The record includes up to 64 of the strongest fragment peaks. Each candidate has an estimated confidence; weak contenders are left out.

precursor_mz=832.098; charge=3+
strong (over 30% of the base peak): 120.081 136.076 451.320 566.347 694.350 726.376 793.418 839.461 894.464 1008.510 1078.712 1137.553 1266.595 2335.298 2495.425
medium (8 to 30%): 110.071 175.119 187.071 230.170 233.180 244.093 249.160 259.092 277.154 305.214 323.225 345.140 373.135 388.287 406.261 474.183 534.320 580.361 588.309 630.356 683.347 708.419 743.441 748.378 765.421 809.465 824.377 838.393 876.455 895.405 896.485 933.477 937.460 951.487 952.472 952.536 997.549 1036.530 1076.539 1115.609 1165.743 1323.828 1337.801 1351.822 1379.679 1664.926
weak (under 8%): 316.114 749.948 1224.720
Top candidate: [TMTpro]-TAGC[Carbamidomethyl]VTGGEEIYLLC[Carbamidomethyl]DK[TMTpro] (high)
Modified residues: a TMTpro tag on the N-terminus, carbamidomethylation on C4, carbamidomethylation on C15 and a TMTpro tag on K17
Calculated mass: 2493.2740 Da
Intensity explained: 60%
Cleavages seen: 15 of 16
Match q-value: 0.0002
Protein: Nuclear factor NF-kappa-B p105 subunit (Nfkb1, Q63369)
Position in protein: 257-273
Species: Rattus norvegicus
Precursor neutral mass: 2493.272 Da
Order not fixed by the main ion series: A2-G3
Interpreted peaks: y1 = 451.320, y2 = 566.347, y3 = 726.376, y4 = 839.461, y5 = 952.536, y6 = 1115.609, b1 = 406.261, b3 = 534.320, b4 = 694.350, b5 = 793.418, b6 = 894.464, b7 = 951.487, b8 = 1008.510, b9 = 1137.553, b10 = 1266.595, b11 = 1379.679, b6-H2O = 876.455, b7-H2O = 933.477, a5 = 765.421, int(GE) = 187.071, int(GGE) = 244.093, int(IY-CO) = 249.160, int(EE) = 259.092, int(IY) = 277.154, int(GEE) = 316.114, int(TGGE) = 345.140, int(GGEE) = 373.135, imm(Y) = 136.076, whole tag = 305.214

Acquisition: Origin (species): Rattus norvegicus. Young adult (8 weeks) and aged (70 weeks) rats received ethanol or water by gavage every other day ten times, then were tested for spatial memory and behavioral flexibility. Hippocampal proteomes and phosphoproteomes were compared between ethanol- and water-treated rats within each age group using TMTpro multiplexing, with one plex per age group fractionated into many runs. The protein sample was treated with trypsin for digestion. What were the spectra measured on? Q Exactive HF.